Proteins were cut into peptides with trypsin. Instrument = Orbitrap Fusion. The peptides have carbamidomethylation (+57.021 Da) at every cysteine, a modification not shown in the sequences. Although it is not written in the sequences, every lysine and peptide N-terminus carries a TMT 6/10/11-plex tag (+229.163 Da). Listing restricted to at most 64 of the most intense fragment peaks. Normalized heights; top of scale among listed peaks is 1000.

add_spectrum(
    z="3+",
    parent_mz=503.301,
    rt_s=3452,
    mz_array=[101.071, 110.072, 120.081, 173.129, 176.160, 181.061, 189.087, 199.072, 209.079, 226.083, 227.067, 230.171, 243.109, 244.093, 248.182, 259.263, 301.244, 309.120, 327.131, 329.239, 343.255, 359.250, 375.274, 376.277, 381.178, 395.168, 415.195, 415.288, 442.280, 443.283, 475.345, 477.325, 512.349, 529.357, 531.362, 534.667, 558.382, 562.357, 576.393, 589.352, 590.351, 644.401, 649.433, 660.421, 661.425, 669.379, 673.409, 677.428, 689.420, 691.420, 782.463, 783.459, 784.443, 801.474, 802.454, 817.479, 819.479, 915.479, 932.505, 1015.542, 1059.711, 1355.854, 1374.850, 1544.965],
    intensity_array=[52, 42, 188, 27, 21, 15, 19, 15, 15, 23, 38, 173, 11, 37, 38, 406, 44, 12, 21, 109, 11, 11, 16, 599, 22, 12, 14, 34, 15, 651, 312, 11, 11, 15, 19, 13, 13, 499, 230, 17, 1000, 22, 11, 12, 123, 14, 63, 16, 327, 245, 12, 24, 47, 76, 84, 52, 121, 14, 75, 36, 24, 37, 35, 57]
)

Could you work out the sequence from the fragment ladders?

Precursor (3+) at m/z 503.301: neutral mass 1506.881 Da.

y series, C-terminal residue first, counted from water plus a proton (19.018):
y1 376.277: +357.259 = K(+229.16)
y2 475.345: +99.068 = V
y3 576.393: +101.048 = T
y4 691.420: +115.027 = D
y5 819.479: +128.059 = Q
The last y ion falls 688.41 short of MH+, which corresponds to a stretch that the mass alone does not identify

b ladder (N-terminus first), start = proton (1.007):
b1 329.239: +328.232 = V with the terminal +229.16
b2 443.283: +114.044 = N
b3 590.351: +147.068 = F
b4 689.420: +99.069 = V
b5 817.479: +128.059 = Q
b6 932.505: +115.026 = D
Last b -> MH+ - H2O (whole peptide): 557.37 = a stretch that the mass alone does not identify

The matched peptide reads VNFVQDTVK and has a calculated mass of 1506.881 Da.

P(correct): 99%
Matched peaks: 101.071 Imm-Q; 120.081 Imm-F; 230.171 intact tag; 244.093 internal QD; 301.244 a1+; 329.239 b1+; 359.250 y1-NH3+; 376.277 y1+; 415.288 a2+; 443.283 b2+; 475.345 y2+; 558.382 y3-H2O+; 562.357 a3+; 576.393 y3+; 590.351 b3+; 661.425 a4+; 673.409 y4-H2O+; 689.420 b4+; 691.420 y4+; 801.474 y5-H2O+; 802.454 y5-NH3+; 817.479 b5+; 819.479 y5+; 915.479 b6-NH3+; 932.505 b6+; 1015.542 b7-H2O+